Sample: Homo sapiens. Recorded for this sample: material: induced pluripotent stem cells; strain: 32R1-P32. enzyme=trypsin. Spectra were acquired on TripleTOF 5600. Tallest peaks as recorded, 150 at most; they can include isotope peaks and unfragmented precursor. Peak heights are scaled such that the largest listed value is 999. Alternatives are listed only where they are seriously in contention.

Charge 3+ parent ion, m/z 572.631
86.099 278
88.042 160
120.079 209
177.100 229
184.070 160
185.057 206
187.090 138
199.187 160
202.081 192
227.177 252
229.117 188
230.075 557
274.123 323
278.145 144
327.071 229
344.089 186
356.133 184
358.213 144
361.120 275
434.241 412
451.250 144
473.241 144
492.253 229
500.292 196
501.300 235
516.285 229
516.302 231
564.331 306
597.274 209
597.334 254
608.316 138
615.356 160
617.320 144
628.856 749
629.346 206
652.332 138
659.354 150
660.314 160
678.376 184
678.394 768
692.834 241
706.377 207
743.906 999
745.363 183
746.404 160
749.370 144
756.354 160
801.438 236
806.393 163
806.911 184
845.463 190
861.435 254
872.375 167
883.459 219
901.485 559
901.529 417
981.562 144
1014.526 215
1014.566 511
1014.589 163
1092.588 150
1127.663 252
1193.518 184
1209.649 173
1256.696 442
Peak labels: 901.485 -> y8 | 451.250 -> y8++ | 1014.566 -> y9 | 1127.663 -> y10 | 564.331 -> y10++ | 1256.696 -> y11 | 628.856 -> y11++ | 678.394 -> y12++ | 743.906 -> y13++ | 230.075 -> b2 | 361.120 -> b3 | 883.459 -> y8-H2O | 344.089 -> b3-NH3 | 202.081 -> a2 | 473.241 -> int. MVEL | 86.099 -> immonium L/I | 120.079 -> immonium F
Best hit: NDMVELLGPRPFAEK [0.90]
Mods: none
Chemical formula: C76H122N20O23S
Calculated mass: 1714.8712 Da
Explained intensity: 42%
Cleavages seen: 6 of 14
Neutral mass: 1714.871 Da
Order not fixed by the main ion series: N1-D2, G8-K15